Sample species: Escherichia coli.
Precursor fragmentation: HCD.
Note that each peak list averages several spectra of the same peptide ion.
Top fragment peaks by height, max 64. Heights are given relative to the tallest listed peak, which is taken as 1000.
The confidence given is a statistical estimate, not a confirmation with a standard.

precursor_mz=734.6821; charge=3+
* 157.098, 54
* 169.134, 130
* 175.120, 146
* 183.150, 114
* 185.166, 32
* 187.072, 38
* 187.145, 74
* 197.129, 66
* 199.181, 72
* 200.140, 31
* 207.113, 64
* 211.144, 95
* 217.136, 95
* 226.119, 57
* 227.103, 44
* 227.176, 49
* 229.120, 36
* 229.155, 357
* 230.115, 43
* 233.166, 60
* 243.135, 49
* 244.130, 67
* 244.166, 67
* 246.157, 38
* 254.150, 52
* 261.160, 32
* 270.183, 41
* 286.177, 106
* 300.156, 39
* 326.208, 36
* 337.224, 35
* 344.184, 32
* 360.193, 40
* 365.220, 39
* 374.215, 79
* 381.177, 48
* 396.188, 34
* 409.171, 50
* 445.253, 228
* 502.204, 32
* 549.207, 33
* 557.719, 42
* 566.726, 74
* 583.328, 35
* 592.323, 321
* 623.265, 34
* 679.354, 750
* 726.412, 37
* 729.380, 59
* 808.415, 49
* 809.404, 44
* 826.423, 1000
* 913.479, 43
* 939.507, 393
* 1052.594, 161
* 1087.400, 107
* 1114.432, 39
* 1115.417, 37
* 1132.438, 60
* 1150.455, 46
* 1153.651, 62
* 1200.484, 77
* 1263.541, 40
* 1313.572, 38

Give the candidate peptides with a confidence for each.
{"EGINC[Glutathione]NLTLLFSFAQAR": 0.99}

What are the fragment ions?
{"y1": 175.120, "y2": 246.157, "y3": 374.215, "y4": 445.253, "y5": 592.323, "y6": 679.354, "y7": 826.423, "y8": 939.507, "y9": 1052.594, "b2": 187.072, "b3": 300.156, "b8": 1150.455, "b9": 1263.541, "y7-H2O": 808.415, "y7-NH3": 809.404, "b4-H2O": 396.188, "b8-H2O": 1132.438, "int LL-CO": 199.181, "int LL": 227.176, "int LF-CO": 233.166, "int LF": 261.160}

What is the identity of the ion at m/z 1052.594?
The ion at m/z 1052.594 is y9, corresponding to the last 9 residues (LLFSFAQAR), charge 1+.

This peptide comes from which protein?
Transaldolase B (talB, P0A870), residues 149 to 165; number of other genes with the same peptide: 1.

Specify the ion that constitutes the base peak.
At m/z 826.423 the ion is y7, which denotes the last 7 residues (FSFAQAR), charge 1+.

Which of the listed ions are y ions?
y1, y2, y3, y4, y5, y6, y7, y8 and y9.